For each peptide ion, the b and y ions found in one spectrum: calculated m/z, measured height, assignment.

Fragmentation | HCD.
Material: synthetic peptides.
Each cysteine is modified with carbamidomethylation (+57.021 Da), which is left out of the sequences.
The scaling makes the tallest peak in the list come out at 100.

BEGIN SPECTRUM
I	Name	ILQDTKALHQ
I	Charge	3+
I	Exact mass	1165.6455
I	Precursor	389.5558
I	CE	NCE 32
147.076 / 31 (y(1))
227.175 / 24 (b(2))
284.135 / 100 (y(2))
298.679 / 8 (y(5)(2+))
349.203 / 35 (y(6)(2+))
355.234 / 4 (b(3))
397.219 / 33 (y(3))
406.717 / 14 (y(7)(2+))
468.257 / 72 (y(4))
470.261 / 6 (b(4))
470.746 / 41 (y(8)(2+))
527.288 / 39 (y(9)(2+))
596.352 / 30 (y(5))
697.399 / 42 (y(6))
770.441 / 13 (b(7))
812.426 / 90 (y(7))
940.485 / 11 (y(8))
END SPECTRUM

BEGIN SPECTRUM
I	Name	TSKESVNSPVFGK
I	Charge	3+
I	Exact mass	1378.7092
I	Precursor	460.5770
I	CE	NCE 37
147.113 / 22 (y(1))
189.087 / 9 (b(2))
204.134 / 51 (y(2))
274.166 / 20 (y(5)(2+))
317.182 / 4 (b(3))
317.682 / 1 (y(6)(2+))
351.203 / 100 (y(3))
446.225 / 9 (b(4))
450.271 / 27 (y(4))
533.257 / 15 (b(5))
547.324 / 53 (y(5))
596.322 / 3 (y(11)(2+))
632.325 / 10 (b(6))
634.356 / 16 (y(6))
746.368 / 4 (b(7))
748.399 / 9 (y(7))
833.400 / 1 (b(8))
934.499 / 1 (y(9))
1063.542 / 1 (y(10))
END SPECTRUM

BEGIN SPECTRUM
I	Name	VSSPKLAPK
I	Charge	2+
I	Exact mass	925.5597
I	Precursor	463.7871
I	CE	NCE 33
147.113 / 15 (y(1))
187.108 / 32 (b(2))
244.166 / 58 (y(2))
278.694 / 5 (y(5)(2+))
315.203 / 21 (y(3))
327.221 / 51 (y(6)(2+))
370.737 / 58 (y(7)(2+))
414.253 / 40 (y(8)(2+))
428.287 / 21 (y(4))
556.382 / 14 (y(5))
612.372 / 9 (b(6))
653.434 / 92 (y(6))
683.409 / 28 (b(7))
740.466 / 63 (y(7))
827.499 / 100 (y(8))
END SPECTRUM

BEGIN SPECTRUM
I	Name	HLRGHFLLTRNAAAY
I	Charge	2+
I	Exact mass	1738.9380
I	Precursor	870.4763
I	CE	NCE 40
182.081 / 30 (y(1))
251.150 / 100 (b(2))
253.118 / 18 (y(2))
407.251 / 26 (b(3))
431.246 / 97 (b(7)(2+))
464.273 / 10 (b(4))
487.788 / 31 (b(8)(2+))
538.312 / 12 (b(9)(2+))
601.332 / 31 (b(5))
616.362 / 18 (b(10)(2+))
638.844 / 4 (y(11)(2+))
673.384 / 14 (b(11)(2+))
708.902 / 4 (b(12)(2+))
744.421 / 5 (b(13)(2+))
745.405 / 16 (y(13)(2+))
748.400 / 28 (b(6))
766.384 / 16 (y(7))
779.939 / 10 (b(14)(2+))
801.947 / 7 (y(14)(2+))
861.484 / 36 (b(7))
879.468 / 20 (y(8))
974.568 / 20 (b(8))
992.552 / 26 (y(9))
1075.616 / 7 (b(9))
1139.621 / 31 (y(10))
1276.680 / 16 (y(11))
1333.701 / 41 (y(12))
END SPECTRUM

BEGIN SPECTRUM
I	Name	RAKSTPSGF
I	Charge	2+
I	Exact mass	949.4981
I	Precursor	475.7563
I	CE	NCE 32
166.086 / 70 (y(1))
223.108 / 55 (y(2))
310.140 / 13 (y(3))
321.190 / 11 (b(6)(2+))
356.240 / 16 (b(3))
364.706 / 30 (b(7)(2+))
393.217 / 33 (b(8)(2+))
407.193 / 76 (y(4))
443.272 / 12 (b(4))
544.320 / 100 (b(5))
641.373 / 7 (b(6))
728.405 / 29 (b(7))
785.426 / 38 (b(8))
END SPECTRUM

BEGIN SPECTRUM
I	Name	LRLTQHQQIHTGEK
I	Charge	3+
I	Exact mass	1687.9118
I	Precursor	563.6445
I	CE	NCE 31
147.113 / 58 (y(1))
270.192 / 8 (b(2))
276.155 / 12 (y(2))
333.177 / 25 (y(3))
375.224 / 53 (b(6)(2+))
434.225 / 50 (y(4))
439.254 / 100 (b(7)(2+))
470.746 / 11 (y(8)(2+))
484.324 / 8 (b(4))
503.283 / 93 (b(8)(2+))
539.275 / 36 (y(9)(2+))
559.825 / 34 (b(9)(2+))
571.283 / 51 (y(5))
612.383 / 83 (b(5))
628.355 / 28 (b(10)(2+))
678.878 / 8 (b(11)(2+))
684.367 / 50 (y(6))
707.389 / 14 (b(12)(2+))
710.371 / 12 (y(12)(2+))
749.442 / 75 (b(6))
771.910 / 76 (b(13)(2+))
812.426 / 61 (y(7))
877.500 / 10 (b(7))
940.485 / 35 (y(8))
1005.559 / 5 (b(8))
1118.643 / 15 (b(9))
END SPECTRUM

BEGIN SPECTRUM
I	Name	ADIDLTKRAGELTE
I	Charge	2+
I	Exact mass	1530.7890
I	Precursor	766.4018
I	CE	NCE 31
148.060 / 40 (y(1))
187.071 / 20 (b(2))
249.108 / 20 (y(2))
300.155 / 10 (b(3))
415.182 / 50 (b(4))
559.314 / 20 (y(10)(2+))
585.809 / 20 (b(11)(2+))
616.828 / 30 (y(11)(2+))
642.351 / 30 (b(12)(2+))
673.370 / 100 (y(12)(2+))
692.875 / 40 (b(13)(2+))
730.883 / 20 (y(13)(2+))
757.409 / 60 (b(7))
775.394 / 30 (y(7))
903.489 / 30 (y(8))
913.510 / 10 (b(8))
984.547 / 10 (b(9))
1004.537 / 50 (y(9))
1117.621 / 20 (y(10))
1170.611 / 10 (b(11))
1232.648 / 30 (y(11))
END SPECTRUM

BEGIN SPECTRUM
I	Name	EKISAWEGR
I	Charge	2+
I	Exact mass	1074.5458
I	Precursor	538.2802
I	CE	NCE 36
175.119 / 6 (y(1))
232.140 / 20 (y(2))
258.145 / 6 (b(2))
361.183 / 6 (y(3))
371.229 / 15 (b(3))
473.759 / 3 (y(8)(2+))
547.262 / 17 (y(4))
618.299 / 22 (y(5))
705.331 / 100 (y(6))
818.416 / 77 (y(7))
END SPECTRUM